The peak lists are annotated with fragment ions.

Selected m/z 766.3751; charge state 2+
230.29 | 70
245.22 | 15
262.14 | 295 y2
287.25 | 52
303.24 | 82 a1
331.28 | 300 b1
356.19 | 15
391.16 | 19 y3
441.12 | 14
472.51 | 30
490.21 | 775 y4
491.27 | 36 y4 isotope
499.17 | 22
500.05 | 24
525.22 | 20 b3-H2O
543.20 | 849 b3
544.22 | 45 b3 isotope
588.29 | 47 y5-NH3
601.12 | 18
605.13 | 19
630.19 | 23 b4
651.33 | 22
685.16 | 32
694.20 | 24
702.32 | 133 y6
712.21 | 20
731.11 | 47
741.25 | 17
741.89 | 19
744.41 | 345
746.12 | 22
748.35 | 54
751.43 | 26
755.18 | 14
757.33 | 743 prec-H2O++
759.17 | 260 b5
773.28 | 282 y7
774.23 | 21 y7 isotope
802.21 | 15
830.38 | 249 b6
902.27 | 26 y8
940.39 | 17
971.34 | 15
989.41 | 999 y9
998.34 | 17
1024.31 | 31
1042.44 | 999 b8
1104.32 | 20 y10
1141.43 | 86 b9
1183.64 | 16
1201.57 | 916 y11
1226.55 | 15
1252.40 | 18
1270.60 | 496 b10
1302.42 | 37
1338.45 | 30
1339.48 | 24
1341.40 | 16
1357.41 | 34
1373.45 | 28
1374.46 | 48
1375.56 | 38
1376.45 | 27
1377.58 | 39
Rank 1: (tmt)-TPDSEAPDVESR
Conf.: secure
Alternative assignments: none
Modified residues: a TMT 6/10/11-plex tag on the N-terminus
Elemental formula: C60[13C]4H103N16[15N]O26
Calculated monoisotopic mass: 1530.7365 Da
Mass error: -0.5 ppm
Share of listed intensity explained: 85%
Bonds covered: 9 of 11
Species: Mus musculus
Order not fixed by the main ion series: P7-D8, S11-R12

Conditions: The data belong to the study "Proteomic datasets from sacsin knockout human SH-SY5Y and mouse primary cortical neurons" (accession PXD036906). This sample is of Mus musculus origin. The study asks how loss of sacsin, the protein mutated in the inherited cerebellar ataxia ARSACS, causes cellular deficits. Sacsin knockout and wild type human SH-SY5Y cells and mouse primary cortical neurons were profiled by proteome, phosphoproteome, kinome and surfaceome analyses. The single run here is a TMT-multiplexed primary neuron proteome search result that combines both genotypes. Proteins were digested with trypsin. Fragmentation: CID. Expect fragment mass errors of up to 0.5 m/z.